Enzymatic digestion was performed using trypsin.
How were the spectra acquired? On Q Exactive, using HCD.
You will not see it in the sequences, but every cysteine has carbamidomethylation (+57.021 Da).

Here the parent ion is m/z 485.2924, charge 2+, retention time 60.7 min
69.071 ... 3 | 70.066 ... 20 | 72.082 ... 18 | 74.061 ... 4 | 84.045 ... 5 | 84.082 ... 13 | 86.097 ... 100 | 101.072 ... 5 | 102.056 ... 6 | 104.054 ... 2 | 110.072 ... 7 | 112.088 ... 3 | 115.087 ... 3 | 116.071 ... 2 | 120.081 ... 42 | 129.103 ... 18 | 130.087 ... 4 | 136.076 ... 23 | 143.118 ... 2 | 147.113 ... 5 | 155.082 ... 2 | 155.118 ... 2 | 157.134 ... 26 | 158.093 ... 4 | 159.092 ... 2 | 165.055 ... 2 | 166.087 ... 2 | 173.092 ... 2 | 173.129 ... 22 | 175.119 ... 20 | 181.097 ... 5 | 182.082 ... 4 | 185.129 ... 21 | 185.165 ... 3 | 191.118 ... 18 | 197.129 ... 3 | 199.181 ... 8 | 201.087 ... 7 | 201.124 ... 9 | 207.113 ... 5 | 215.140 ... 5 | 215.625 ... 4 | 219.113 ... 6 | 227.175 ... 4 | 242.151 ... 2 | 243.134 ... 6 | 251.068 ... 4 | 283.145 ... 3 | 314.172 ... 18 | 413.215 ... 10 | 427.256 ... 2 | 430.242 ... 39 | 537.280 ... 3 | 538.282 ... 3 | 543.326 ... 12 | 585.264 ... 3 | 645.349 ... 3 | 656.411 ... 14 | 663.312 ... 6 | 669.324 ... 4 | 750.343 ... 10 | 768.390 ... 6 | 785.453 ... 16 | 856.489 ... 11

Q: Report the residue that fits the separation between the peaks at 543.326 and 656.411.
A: A difference of 113.085 is observed; it matches leucine or isoleucine (L/I), residue mass 113.084.

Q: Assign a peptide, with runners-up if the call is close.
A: LAELLPWK
ID confidence: 99%

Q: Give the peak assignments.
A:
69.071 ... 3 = n/a | 70.066 ... 20 = immonium P | 72.082 ... 18 = n/a | 74.061 ... 4 = n/a | 84.045 ... 5 = immonium E-H2O | 84.082 ... 13 = immonium K-NH3 | 86.097 ... 100 = immonium L/I | 101.072 ... 5 = n/a | 102.056 ... 6 = immonium E | 104.054 ... 2 = n/a | 110.072 ... 7 = n/a | 112.088 ... 3 = n/a | 115.087 ... 3 = n/a | 116.071 ... 2 = n/a | 120.081 ... 42 = n/a | 129.103 ... 18 = y1-H2O | 130.087 ... 4 = y1-NH3 | 136.076 ... 23 = n/a | 143.118 ... 2 = n/a | 147.113 ... 5 = y1 | 155.082 ... 2 = n/a | 155.118 ... 2 = n/a | 157.134 ... 26 = a2 | 158.093 ... 4 = n/a | 159.092 ... 2 = immonium W | 165.055 ... 2 = n/a | 166.087 ... 2 = n/a | 173.092 ... 2 = AE-CO internal | 173.129 ... 22 = n/a | 175.119 ... 20 = n/a | 181.097 ... 5 = n/a | 182.082 ... 4 = n/a | 185.129 ... 21 = b2 | 185.165 ... 3 = n/a | 191.118 ... 18 = n/a | 197.129 ... 3 = n/a | 199.181 ... 8 = LL-CO internal | 201.087 ... 7 = AE internal | 201.124 ... 9 = n/a | 207.113 ... 5 = n/a | 215.140 ... 5 = EL-CO internal | 215.625 ... 4 = n/a | 219.113 ... 6 = n/a | 227.175 ... 4 = LL internal | 242.151 ... 2 = n/a | 243.134 ... 6 = EL internal | 251.068 ... 4 = n/a | 283.145 ... 3 = n/a | 314.172 ... 18 = b3 | 413.215 ... 10 = y3-NH3 | 427.256 ... 2 = b4 | 430.242 ... 39 = y3 | 537.280 ... 3 = n/a | 538.282 ... 3 = n/a | 543.326 ... 12 = y4 | 585.264 ... 3 = n/a | 645.349 ... 3 = n/a | 656.411 ... 14 = y5 | 663.312 ... 6 = n/a | 669.324 ... 4 = n/a | 750.343 ... 10 = n/a | 768.390 ... 6 = n/a | 785.453 ... 16 = y6 | 856.489 ... 11 = y7

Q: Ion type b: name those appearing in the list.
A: b2, b3 and b4.

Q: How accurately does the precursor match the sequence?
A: The theoretical m/z is 485.2920, which gives an error of +0.8 ppm.

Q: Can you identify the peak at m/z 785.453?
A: m/z 785.453 is assigned as y6, that is, the last 6 residues (ELLPWK), charge 1+.